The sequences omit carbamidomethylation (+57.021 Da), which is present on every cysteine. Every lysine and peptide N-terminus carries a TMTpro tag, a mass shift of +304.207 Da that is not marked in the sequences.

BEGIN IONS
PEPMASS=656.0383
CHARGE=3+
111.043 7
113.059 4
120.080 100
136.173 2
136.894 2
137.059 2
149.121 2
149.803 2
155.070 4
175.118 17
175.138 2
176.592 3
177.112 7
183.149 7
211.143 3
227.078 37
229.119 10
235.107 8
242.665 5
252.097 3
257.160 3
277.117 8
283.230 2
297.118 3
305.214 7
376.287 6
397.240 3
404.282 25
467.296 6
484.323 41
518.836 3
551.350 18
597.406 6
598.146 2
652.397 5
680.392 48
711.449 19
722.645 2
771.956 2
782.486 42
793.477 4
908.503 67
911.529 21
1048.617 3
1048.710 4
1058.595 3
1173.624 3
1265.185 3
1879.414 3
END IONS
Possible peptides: {"VFELDFEANLPIVR": "99%"}
Molecular formula: C86[13C]7H145N19[15N]2O25
Calculated monoisotopic mass: 1965.0896 Da
Mass error: +1.8 ppm
Matched intensity: 80%
Cleavages seen: 11 of 13
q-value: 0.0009
Residues the ladder does not order: P11-V13
Labelled peaks:
- 175.118: y1 +R
- 484.323: y4 +PIV
- 242.665: y4++
- 597.406: y5 +L
- 711.449: y6 +N
- 782.486: y7 +A
- 911.529: y8 +E
- 1058.595: y9 +F
- 1173.624: y10 +D
- 404.282: b1 +V
- 551.350: b2 +F
- 680.392: b3 +E
- 793.477: b4 +L
- 908.503: b5 +D
- 257.160: y2-NH3
- 467.296: y4-NH3
- 376.287: a1
- 652.397: a3
- 183.149: internal LP-CO
- 211.143: internal LP
- 229.119: internal LD
- 277.117: internal FE
- 120.080: immonium F
- 305.214: cleaved tag

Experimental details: Proteins were proteolysed with trypsin. Recorded on Orbitrap Exploris 480. Charge deconvolution was applied to those fragments whose charge was readable.